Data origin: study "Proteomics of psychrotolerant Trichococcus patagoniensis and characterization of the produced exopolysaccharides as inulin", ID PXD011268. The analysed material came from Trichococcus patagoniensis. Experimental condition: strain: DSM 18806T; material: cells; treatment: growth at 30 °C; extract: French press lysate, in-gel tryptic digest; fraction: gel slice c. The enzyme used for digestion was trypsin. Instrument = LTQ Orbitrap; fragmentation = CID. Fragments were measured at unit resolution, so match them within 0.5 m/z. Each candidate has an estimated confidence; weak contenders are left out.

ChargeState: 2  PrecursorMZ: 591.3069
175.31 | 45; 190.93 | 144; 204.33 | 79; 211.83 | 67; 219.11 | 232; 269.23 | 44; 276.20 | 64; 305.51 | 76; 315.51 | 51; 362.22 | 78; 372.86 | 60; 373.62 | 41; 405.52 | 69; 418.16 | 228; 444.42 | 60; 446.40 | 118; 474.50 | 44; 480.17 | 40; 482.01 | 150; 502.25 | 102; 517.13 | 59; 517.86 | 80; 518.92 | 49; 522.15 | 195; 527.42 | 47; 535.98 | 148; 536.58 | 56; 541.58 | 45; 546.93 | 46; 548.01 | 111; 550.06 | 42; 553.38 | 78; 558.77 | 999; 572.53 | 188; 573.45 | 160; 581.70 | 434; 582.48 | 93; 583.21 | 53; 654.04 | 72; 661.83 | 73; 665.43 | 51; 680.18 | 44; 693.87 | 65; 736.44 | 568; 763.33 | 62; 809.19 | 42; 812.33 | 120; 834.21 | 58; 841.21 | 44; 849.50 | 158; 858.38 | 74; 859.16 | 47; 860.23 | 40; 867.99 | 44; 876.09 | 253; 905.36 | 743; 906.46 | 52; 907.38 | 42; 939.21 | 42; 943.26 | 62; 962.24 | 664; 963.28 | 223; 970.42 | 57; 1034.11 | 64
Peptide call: FANIM(+15.99)SEVVR 99%
Modifications: oxidation on M5
Formula: C51H84N14O16S
Bonds covered: 6 of 9
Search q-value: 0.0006
Species: Trichococcus patagoniensis
Order taken from the database: M5-S6, E7-V9
Peak identities: y6 (736.44); b2 (219.11); a4 (418.16); y7 (849.50); a2 (190.93); b4 (446.40); y4 (502.25); y9++ (517.86); y1 (175.31); b6 (680.18)